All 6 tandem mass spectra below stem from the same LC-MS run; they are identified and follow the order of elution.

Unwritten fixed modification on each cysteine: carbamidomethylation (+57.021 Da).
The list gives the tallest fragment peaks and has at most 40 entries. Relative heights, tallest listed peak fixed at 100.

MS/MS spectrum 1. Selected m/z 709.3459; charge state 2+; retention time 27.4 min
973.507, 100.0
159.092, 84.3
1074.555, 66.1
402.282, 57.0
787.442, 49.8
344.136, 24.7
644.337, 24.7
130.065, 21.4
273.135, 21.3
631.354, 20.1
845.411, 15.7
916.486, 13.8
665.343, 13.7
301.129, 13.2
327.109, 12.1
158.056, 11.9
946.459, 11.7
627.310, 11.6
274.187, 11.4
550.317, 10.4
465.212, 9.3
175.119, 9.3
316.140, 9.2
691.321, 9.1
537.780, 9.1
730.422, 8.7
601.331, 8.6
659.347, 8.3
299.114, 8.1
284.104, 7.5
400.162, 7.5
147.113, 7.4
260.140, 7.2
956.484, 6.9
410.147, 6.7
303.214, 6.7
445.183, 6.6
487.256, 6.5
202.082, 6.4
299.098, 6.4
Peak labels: 147.113 y1+; 158.056 b1+; 159.092 imm. W; 303.214 y2+; 316.140 a2+; 327.109 b2-NH3+; 344.136 b2+; 402.282 y3+; 445.183 b3+; 487.256 y9++; 537.780 y10++; 631.354 y5+; 730.422 y6+; 787.442 y7+; 916.486 y8+; 956.484 y9-NH3+; 973.507 y9+; 1074.555 y10+
Peptide: [Carbamyl]-NWTGEGVNDVRK, probability 0.99
From protein: Drebrin-like protein (DBNL, Q9UJU6) | Protein positions: 83-94

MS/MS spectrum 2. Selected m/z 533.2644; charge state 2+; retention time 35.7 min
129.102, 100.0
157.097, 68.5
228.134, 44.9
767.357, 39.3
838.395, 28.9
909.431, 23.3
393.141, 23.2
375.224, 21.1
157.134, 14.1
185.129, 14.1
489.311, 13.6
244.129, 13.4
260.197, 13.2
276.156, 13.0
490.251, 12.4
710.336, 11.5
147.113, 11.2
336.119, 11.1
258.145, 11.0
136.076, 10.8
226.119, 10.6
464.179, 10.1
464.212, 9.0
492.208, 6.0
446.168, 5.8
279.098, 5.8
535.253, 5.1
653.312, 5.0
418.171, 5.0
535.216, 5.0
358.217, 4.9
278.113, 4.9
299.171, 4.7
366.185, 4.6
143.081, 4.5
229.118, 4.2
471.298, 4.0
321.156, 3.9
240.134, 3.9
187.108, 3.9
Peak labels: 129.102 a1+; 136.076 imm. Y; 143.081 int. AA; 147.113 y1+; 157.097 b1+; 228.134 b2+; 229.118 int. VE; 258.145 y2-H2O+; 276.156 y2+; 278.113 int. GGY; 279.098 int. YD; 299.171 b3+; 336.119 int. GYD; 375.224 y3+; 393.141 int. GGYD; 490.251 y4+; 653.312 y5+; 710.336 y6+; 767.357 y7+; 838.395 y8+; 909.431 y9+
Peptide: [Carbamyl]-LAAGGYDVEK, probability 0.99
From protein: Histone H1.5 (H1-5, P16401) | Protein positions: 69-78

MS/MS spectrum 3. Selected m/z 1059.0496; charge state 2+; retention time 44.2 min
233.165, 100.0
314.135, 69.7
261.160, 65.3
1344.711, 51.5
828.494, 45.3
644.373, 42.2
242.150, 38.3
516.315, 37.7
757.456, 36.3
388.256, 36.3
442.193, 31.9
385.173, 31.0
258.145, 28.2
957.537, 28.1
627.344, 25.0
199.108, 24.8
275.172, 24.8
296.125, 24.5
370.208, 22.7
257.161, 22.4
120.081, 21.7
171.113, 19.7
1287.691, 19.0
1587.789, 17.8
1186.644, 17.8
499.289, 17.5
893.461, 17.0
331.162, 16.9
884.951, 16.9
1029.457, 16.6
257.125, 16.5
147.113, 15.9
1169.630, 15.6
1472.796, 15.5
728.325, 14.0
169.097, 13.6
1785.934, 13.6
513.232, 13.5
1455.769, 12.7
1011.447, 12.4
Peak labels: 120.081 imm. F; 147.113 y1+; 169.097 int. AP; 171.113 int. PT-CO; 199.108 int. PT; 233.165 a2+; 242.150 int. LQ; 257.125 int. QQ; 257.161 y2-H2O+; 258.145 y2-NH3+; 261.160 b2+; 275.172 y2+; 296.125 int. PTD-H2O; 314.135 int. PTD; 331.162 int. TQT; 370.208 int. LQQ; 385.173 int. APTD; 388.256 y3+; 442.193 int. PTDQ; 499.289 y4-NH3+; 516.315 y4+; 627.344 y5-NH3+; 644.373 y5+; 757.456 y6+; 828.494 y7+; 893.461 y16++; 957.537 y8+; 1186.644 y10+; 1287.691 y11+; 1344.711 y12+; 1587.789 y14+
Peptide: FIAPTDQGTQTEALQQLQK, probability 0.99
From protein: 55 kDa erythrocyte membrane protein (MPP1, Q00013) | Protein positions: 399-417

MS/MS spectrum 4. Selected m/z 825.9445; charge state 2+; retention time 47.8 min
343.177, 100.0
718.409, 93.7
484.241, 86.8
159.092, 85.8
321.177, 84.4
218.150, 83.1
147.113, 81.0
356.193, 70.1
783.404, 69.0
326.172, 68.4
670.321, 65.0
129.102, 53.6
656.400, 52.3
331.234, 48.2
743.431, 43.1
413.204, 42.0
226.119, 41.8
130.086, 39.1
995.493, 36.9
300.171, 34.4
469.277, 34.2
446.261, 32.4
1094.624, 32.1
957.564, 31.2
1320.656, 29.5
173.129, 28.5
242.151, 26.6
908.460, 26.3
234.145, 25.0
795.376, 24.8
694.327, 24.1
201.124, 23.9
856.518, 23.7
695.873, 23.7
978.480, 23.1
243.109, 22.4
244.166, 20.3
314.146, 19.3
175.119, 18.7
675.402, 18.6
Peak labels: 129.102 y1-H2O+; 130.086 y1-NH3+; 147.113 y1+; 201.124 y2-NH3+; 218.150 y2+; 226.119 b2-H2O+; 242.151 int. IQ; 314.146 int. QGQ; 326.172 int. PLD; 331.234 y3+; 413.204 int. SPLD; 446.261 y4+; 656.400 y6+; 694.327 b6+; 695.873 y13-NH3++; 743.431 y7+; 795.376 b7+; 856.518 y8+; 908.460 b8+; 957.564 y9+; 995.493 b9+; 1094.624 y10+; 1320.656 b12+
Peptide: [Carbamyl]-SIQGQHTISPLDLAK, probability 0.99
From protein: Poly(rC)-binding protein 1 (PCBP1, Q15365) | Protein positions: 223-237

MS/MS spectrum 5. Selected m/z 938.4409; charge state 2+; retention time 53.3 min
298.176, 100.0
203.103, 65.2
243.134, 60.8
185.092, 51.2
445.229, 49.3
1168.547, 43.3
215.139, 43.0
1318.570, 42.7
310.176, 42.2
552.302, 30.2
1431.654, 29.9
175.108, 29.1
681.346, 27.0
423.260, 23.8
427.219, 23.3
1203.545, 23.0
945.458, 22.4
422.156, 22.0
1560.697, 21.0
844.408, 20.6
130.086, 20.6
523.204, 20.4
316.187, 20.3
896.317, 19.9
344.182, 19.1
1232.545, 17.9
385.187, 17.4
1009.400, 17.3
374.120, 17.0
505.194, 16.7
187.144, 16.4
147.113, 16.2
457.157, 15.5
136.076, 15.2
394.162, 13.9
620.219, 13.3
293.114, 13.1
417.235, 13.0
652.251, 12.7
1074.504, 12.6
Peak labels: 130.086 y1-NH3+; 136.076 imm. Y; 147.113 y1+; 175.108 a2+; 185.092 b2-H2O+; 187.144 int. TI-CO; 203.103 b2+; 215.139 int. TI; 243.134 int. IE; 293.114 int. YE; 298.176 b3-H2O+; 310.176 y2+; 316.187 b3+; 344.182 int. TIE; 374.120 int. DEE; 394.162 int. ETY; 417.235 a4+; 422.156 int. YEE; 423.260 y3+; 427.219 b4-H2O+; 445.229 b4+; 523.204 int. EETY; 552.302 y4+; 681.346 y5+; 844.408 y6+; 945.458 y7+; 1074.504 y8+; 1203.545 y9+; 1318.570 y10+; 1431.654 y11+; 1560.697 y12+
Peptide: TTIEIDEETYEEIYK, probability 0.99
From protein: U6 snRNA-associated Sm-like protein LSm3 (LSM3, P62310) | Protein positions: 62-76

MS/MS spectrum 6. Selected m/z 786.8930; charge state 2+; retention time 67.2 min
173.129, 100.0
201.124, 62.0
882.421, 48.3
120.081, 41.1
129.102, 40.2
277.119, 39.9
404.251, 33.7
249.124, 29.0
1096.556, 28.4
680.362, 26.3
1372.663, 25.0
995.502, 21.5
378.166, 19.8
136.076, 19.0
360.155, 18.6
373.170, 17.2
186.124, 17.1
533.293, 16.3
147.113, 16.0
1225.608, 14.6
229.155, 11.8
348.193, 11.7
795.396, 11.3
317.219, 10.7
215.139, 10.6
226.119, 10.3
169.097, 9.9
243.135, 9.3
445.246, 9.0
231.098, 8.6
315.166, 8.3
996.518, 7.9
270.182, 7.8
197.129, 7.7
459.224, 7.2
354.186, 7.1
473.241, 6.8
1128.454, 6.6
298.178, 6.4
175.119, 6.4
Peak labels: 120.081 imm. F; 129.102 y1-H2O+; 147.113 y1+; 173.129 a2+; 197.129 int. TL-H2O; 201.124 b2+; 215.139 int. TL; 231.098 int. ET; 249.124 int. FE-CO; 277.119 int. FE; 317.219 y3+; 348.193 b3+; 360.155 int. FET-H2O; 378.166 int. FET; 404.251 y4+; 459.224 b4-H2O+; 533.293 y5+; 680.362 y6+; 795.396 y7+; 882.421 y8+; 995.502 y9+; 1096.556 y10+; 1372.663 y12+
Peptide: TVFETLSDFESGLK, probability 0.99
From protein: Small subunit processome component 20 homolog (UTP20, O75691) | Protein positions: 1412-1425

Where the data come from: Organism: Homo sapiens. The sample: clinical group: histologically normal; time: adult; material: monocytes; extract: basic reversed-phase peptide fractionation; method: basic reversed-phase fractionation, LTQ Orbitrap Elite; fraction: 27. Fragmentation mode: HCD.